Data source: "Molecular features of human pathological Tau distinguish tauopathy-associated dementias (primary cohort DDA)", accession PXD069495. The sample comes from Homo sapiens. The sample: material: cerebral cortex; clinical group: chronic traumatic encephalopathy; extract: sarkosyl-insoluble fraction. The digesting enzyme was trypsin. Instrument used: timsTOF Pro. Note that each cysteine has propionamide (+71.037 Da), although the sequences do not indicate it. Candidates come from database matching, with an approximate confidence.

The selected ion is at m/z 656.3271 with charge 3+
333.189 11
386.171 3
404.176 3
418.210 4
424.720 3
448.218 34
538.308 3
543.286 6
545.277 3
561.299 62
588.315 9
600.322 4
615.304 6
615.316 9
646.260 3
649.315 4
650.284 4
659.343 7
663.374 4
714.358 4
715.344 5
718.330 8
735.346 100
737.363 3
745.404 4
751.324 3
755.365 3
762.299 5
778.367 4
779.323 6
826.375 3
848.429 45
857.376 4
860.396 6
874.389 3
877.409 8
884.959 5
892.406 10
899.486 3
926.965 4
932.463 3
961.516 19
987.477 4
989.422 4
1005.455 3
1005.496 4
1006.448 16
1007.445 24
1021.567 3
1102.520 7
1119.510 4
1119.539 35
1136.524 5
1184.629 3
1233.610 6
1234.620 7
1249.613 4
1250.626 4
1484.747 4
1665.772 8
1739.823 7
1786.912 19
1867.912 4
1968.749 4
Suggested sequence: NLNEKDYELLCLDGTR
Assignment confidence: 99%
Mods: only the fixed ones; Elemental formula: C83H135N23O30S; Precursor mass error: +6.5 ppm; Matched intensity: 60%; Protein: Serotransferrin (TF, P02787); Organism: Homo sapiens; Order not fixed by the main ion series: N3-Y7, G14-R16
Peaks accounted for: 333.19 = y3 | 424.72 = y7²⁺ | 448.22 = y4 | 543.29 = y5-H2O | 561.30 = y5 | 718.33 = y6-NH3 | 735.35 = y6 | 848.43 = y7 | 877.41 = b7 | 926.97 = y15²⁺ | 961.52 = y8 | 989.42 = b8-NH3 | 1006.45 = b8 | 1102.52 = b9-NH3 | 1119.54 = b9 | 1739.82 = y14